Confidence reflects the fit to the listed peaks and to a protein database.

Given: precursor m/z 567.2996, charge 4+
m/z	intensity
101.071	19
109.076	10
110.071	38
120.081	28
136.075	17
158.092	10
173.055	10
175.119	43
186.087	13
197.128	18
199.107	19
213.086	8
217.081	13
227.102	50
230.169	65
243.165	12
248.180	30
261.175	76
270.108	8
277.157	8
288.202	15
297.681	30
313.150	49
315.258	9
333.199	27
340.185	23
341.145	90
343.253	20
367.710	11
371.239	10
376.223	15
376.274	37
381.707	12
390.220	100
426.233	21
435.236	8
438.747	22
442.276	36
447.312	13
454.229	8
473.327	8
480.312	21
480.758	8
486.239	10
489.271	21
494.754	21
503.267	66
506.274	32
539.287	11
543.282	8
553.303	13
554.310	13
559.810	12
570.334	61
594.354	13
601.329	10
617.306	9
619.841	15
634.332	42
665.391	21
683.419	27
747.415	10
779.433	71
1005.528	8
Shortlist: {"(tmt)-IHNANPELTDGQIQAM(ox)LR": 0.99}
Theoretical neutral mass: 2265.1739 Da
Bond coverage: 14 of 17
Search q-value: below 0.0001
Residues the ladder does not order: T9-Q12
Fragment ions:
* 101.07 = Q immonium
* 110.07 = H immonium
* 158.09 = y1-NH3
* 173.06 = int DG
* 175.12 = y1
* 186.09 = int NA
* 199.11 = int PE-CO
* 217.08 = int TD
* 227.10 = int PE
* 230.17 = whole tag
* 288.20 = y2
* 297.68 = b3++
* 315.26 = a1
* 333.20 = b4++
* 340.19 = int PEL
* 341.15 = int NPE
* 343.25 = b1
* 371.24 = y3-CH4SO
* 381.71 = b5-NH3++
* 390.22 = b5++
* 435.24 = y3
* 438.75 = b6++
* 442.28 = y4-CH4SO
* 454.23 = int NPEL
* 480.31 = b2
* 494.75 = b7-NH3++
* 503.27 = b7++
* 506.27 = y4
* 559.81 = b8++
* 570.33 = y5-CH4SO
* 594.35 = b3
* 601.33 = b9-H2O++
* 617.31 = y5-NH3
* 634.33 = y5
* 665.39 = b4
* 683.42 = y6-CH4SO
* 747.42 = y6
* 779.43 = b5
* 1005.53 = b7

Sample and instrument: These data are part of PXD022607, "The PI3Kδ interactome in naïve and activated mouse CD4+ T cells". The sample derives from Mus musculus. Conditions of this sample: material: CD4+ T cell blasts; extract: streptavidin affinity purification; mixed: p110δ-AviTag vs control pull-down, unstimulated vs TCR-stimulated. The protein sample was treated with trypsin for digestion. Note that the data were acquired on Q Exactive Plus with HCD fragmentation.